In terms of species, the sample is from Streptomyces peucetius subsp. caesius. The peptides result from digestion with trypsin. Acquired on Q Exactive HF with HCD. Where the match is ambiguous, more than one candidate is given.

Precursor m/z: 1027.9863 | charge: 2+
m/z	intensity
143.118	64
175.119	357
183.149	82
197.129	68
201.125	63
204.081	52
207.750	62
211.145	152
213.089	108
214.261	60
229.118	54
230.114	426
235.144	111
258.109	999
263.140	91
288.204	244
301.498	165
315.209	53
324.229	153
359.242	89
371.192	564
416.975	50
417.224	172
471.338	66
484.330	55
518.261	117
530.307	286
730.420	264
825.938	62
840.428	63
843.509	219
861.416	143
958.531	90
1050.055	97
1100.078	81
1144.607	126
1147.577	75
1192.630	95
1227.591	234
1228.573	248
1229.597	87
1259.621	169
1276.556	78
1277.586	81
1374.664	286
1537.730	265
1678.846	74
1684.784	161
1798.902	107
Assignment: [+57.0215]-AELFYDDDADLSIIQNR - moderate, 70%
Measured neutral mass: 2053.958 Da
Assignments: 175.119 y1, 201.125 internal LS, 229.118 internal DL, 230.114 a2, 258.109 b2, 371.192 b3, 417.224 y3, 518.261 b4, 530.307 y4, 730.420 y6, 843.509 y7, 958.531 y8, 1144.607 y10, 1259.621 y11, 1374.664 y12, 1537.730 y13, 1684.784 y14